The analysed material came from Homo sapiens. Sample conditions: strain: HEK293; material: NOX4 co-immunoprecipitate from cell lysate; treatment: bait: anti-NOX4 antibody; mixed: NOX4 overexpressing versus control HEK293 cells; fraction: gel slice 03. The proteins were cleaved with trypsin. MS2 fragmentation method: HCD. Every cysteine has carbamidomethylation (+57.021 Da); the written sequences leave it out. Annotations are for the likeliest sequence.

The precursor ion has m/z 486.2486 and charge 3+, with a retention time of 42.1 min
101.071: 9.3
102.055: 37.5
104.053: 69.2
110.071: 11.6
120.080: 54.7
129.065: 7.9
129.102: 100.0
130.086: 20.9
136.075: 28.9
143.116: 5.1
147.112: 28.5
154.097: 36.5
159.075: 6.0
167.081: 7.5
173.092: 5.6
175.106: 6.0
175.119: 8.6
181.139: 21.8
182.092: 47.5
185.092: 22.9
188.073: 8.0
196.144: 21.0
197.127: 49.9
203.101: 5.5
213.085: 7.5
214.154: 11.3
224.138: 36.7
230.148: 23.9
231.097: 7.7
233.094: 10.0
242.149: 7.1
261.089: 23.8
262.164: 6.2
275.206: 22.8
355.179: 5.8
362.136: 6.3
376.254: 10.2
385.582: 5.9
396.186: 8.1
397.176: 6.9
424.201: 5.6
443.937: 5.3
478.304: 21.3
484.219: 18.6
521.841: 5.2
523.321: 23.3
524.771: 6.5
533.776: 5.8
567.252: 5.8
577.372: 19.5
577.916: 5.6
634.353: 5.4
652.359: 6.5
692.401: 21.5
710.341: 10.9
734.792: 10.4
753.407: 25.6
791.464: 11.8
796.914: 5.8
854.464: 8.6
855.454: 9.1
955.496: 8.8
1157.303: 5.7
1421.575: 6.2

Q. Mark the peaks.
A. 147.112 y1 +K; 275.206 y2 +K; 376.254 y3 +T; 523.321 y4 +F; 262.164 y4(2+); 652.359 y5 +E; 753.407 y6 +T; 854.464 y7 +T; 955.496 y8 +T; 242.149 b2 +QL; 129.102 y1-H2O; 130.086 y1-NH3; 634.353 y5-H2O; 533.776 y9-H2O(2+); 224.138 b2-H2O; 355.179 b3-H2O; 484.219 b4-H2O; 101.071 a1; 214.154 a2; 362.136 int(MET); 102.055 imm E; 104.053 imm M; 120.080 imm F

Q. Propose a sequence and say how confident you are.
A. QLMETTTEFTKK (0.99)

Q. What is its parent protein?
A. Coiled-coil domain-containing protein 90B, mitochondrial (CCDC90B, Q9GZT6), residues 187 to 198.

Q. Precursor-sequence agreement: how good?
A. The m/z calculates to 486.2499, so the error is -2.7 ppm.

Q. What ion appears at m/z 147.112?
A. The peak at m/z 147.112 is y1: the last residue (K), charge 1+.